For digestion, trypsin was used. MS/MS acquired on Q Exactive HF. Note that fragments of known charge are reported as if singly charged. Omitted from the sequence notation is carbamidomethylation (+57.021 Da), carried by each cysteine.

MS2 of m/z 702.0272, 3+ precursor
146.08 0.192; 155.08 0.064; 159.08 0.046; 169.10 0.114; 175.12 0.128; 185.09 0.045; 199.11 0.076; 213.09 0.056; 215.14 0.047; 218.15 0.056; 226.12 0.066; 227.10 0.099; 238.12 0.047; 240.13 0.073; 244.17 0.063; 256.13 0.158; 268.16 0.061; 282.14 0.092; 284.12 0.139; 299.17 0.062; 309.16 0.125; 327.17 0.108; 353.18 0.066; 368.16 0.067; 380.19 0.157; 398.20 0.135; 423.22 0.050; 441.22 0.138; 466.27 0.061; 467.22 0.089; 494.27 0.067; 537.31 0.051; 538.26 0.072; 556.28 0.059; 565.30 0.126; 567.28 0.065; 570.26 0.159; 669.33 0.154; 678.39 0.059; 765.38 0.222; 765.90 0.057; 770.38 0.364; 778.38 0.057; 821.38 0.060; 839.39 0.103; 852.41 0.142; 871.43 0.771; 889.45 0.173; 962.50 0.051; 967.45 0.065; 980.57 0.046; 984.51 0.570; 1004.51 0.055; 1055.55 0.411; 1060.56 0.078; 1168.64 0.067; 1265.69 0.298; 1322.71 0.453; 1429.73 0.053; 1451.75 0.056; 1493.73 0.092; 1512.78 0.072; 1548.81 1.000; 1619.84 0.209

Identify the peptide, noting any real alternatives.
TGPAASAPEGPLALTTVEHER
Assignment confidence: 0.99

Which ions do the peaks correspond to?
175.12 is y1+, 441.22 is y3+, 570.26 is y4+, 669.33 is y5+, 770.38 is y6+, 871.43 is y7+, 984.51 is y8+, 1055.55 is y9+, 1168.64 is y10+, 1265.69 is y11+, 1322.71 is y12+, 1451.75 is y13+, 1548.81 is y14+, 1619.84 is y15+, 889.45 is y17++, 159.08 is b2+, 256.13 is b3+, 327.17 is b4+, 398.20 is b5+, 556.28 is b7+, 839.39 is b10+, 765.90 is y14-H2O++, 238.12 is b3-H2O+, 309.16 is b4-H2O+, 380.19 is b5-H2O+, 467.22 is b6-H2O+, 538.26 is b7-H2O+, 821.38 is b10-H2O+, 299.17 is a4+, 155.08 is int. GP, 169.10 is int. PA, 199.11 is int. PE-CO, 215.14 is int. LT, 226.12 is int. GPA, 227.10 is int. PE, 240.13 is int. PAA, 284.12 is int. PEG, 494.27 is int. PEGPL, 565.30 is int. PEGPLA

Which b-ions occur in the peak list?
b2, b3, b4, b5, b7 and b10.